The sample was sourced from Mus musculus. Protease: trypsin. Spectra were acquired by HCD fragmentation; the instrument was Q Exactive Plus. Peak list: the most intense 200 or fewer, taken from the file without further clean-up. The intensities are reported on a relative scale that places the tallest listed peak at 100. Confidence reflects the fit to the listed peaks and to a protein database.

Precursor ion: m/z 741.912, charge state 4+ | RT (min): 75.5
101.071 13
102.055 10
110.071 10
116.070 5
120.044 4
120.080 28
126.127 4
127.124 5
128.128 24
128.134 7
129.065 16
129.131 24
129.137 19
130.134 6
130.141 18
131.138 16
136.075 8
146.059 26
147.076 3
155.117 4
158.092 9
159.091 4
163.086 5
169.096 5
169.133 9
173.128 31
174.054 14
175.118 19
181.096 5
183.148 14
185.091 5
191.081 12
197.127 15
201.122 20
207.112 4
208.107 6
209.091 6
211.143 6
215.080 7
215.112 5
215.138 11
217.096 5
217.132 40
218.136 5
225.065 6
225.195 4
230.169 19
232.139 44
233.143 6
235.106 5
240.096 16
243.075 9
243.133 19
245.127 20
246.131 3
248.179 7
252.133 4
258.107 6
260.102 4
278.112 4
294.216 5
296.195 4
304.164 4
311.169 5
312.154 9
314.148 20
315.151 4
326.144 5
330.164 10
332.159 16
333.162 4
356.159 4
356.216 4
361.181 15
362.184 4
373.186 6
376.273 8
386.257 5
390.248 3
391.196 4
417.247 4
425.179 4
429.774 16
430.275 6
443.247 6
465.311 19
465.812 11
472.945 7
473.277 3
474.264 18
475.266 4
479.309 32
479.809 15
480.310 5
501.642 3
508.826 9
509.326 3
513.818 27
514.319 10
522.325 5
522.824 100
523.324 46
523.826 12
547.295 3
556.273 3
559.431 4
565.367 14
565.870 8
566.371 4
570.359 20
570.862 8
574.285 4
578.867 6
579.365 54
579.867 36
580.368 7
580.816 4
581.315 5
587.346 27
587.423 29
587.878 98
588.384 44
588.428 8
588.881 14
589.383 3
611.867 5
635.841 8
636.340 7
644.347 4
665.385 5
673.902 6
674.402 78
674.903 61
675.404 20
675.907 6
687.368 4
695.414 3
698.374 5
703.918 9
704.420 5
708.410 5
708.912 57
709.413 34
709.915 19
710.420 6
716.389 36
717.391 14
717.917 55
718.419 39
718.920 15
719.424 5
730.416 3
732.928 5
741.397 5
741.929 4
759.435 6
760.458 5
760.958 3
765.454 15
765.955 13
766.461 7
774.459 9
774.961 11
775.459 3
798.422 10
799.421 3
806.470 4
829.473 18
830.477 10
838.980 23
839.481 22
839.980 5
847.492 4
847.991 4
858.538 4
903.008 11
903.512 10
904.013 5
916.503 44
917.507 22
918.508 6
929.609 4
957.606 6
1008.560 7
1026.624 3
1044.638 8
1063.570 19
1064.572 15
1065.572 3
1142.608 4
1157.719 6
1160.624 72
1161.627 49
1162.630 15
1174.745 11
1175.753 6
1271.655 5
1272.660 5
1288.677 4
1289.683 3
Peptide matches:
1. (+229.16)-K(+229.16)PSSVSLW(+3.99)SLEQPFSIELIEGR | 0.90
Modifications: a TMT 6/10/11-plex tag on the N-terminus, a TMT 6/10/11-plex tag on K1 and oxidation to kynurenine on W8; Theoretical neutral mass: 2963.6374 Da; Explained intensity: 77%; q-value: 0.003; Measured neutral mass: 2963.619 Da
Assignments: 101.071 -> immonium Q, 102.055 -> immonium E, 120.080 -> immonium F, 126.127 -> reporter, 127.124 -> reporter, 128.128 -> reporter, 128.134 -> reporter, 129.131 -> reporter, 129.137 -> reporter, 130.134 -> reporter, 130.141 -> reporter, 131.138 -> reporter, 158.092 -> y1-NH3, 159.091 -> immonium W, 173.128 -> internal-SL-CO, 175.118 -> y1, 181.096 -> y3++, 185.091 -> internal-PS, 201.122 -> internal-SL, 207.112 -> internal-FS-CO, 215.112 -> y2-NH3, 215.138 -> internal-LE-CO, 217.096 -> internal-FS-H2O, 217.132 -> internal-PF-CO, 218.136 -> internal-PF-CO isotope, 230.169 -> whole tag, 232.139 -> y2, 233.143 -> y2 isotope, 235.106 -> internal-FS, 240.096 -> internal-EQ-H2O, 243.133 -> internal-LE, 245.127 -> internal-PF, 246.131 -> internal-PF isotope, 258.107 -> internal-EQ, 260.102 -> internal-W(+3.99)S-H2O, 278.112 -> internal-W(+3.99)S, 294.216 -> b1++, 304.164 -> internal-LW(+3.99), 312.154 -> internal-SLE-H2O, 314.148 -> internal-PFS-H2O, 315.151 -> internal-PFS-H2O isotope, 330.164 -> internal-SLE, 332.159 -> internal-PFS, 333.162 -> internal-PFS isotope, 356.216 -> internal-IEL, 361.181 -> y3, 362.184 -> y3 isotope, 373.186 -> internal-QPF, 386.257 -> b3++, 391.196 -> internal-SLW(+3.99), 429.774 -> b4++, 430.275 -> b4++ isotope, 443.247 -> internal-SIEL, 474.264 -> y4, 475.266 -> y4 isotope, 479.309 -> b5++, 479.809 -> b5++ isotope, 480.310 -> b5++ 2nd isotope, 513.818 -> b6-H2O++, 514.319 -> b6-H2O++ isotope, 522.824 -> b6++, 523.324 -> b6++ isotope, 523.826 -> b6++ 2nd isotope, 559.431 -> a1, 570.359 -> b7-H2O++, 570.862 -> b7-H2O++ isotope, 574.285 -> internal-PFSIE, 579.365 -> b7++, 579.867 -> b7++ isotope, 580.368 -> b7++ 2nd isotope, 580.816 -> y10++, 581.315 -> y10++ isotope, 587.346 -> y5, 587.423 -> b1, 588.428 -> b1 isotope, 635.841 -> y11-H2O++, 636.340 -> y11-H2O++ isotope, 674.402 -> b8++, 674.903 -> b8++ isotope, 675.404 -> b8++ 2nd isotope, 675.907 -> b8++ 3rd isotope, 687.368 -> internal-PFSIEL, 698.374 -> y6-H2O, 708.912 -> b9-H2O++, 709.413 -> b9-H2O++ isotope, 709.915 -> b9-H2O++ 2nd isotope, 710.420 -> b9-H2O++ 3rd isotope, 716.389 -> y6, 717.391 -> y6 isotope, 717.917 -> b9++, 718.419 -> b9++ isotope, 718.920 -> b9++ 2nd isotope, 719.424 -> b9++ 3rd isotope, 765.454 -> b10-H2O++, 765.955 -> b10-H2O++ isotope, 766.461 -> b10-H2O++ 2nd isotope, 774.459 -> b10++, 774.961 -> b10++ isotope, 775.459 -> b10++ 2nd isotope, 829.473 -> y7, 830.477 -> y7 isotope, 838.980 -> b11++, 839.481 -> b11++ isotope, 839.980 -> b11++ 2nd isotope, 858.538 -> b4, 903.008 -> b12++, 903.512 -> b12++ isotope, 904.013 -> b12++ 2nd isotope, 916.503 -> y8, 917.507 -> y8 isotope, 918.508 -> y8 2nd isotope, 929.609 -> a5, 957.606 -> b5, 1026.624 -> b6-H2O, 1044.638 -> b6, 1063.570 -> y9, 1064.572 -> y9 isotope, 1065.572 -> y9 2nd isotope, 1142.608 -> y10-H2O, 1157.719 -> b7, 1160.624 -> y10, 1161.627 -> y10 isotope, 1162.630 -> y10 2nd isotope, 1271.655 -> y11-NH3, 1272.660 -> y11-NH3 isotope, 1288.677 -> y11, 1289.683 -> y11 isotope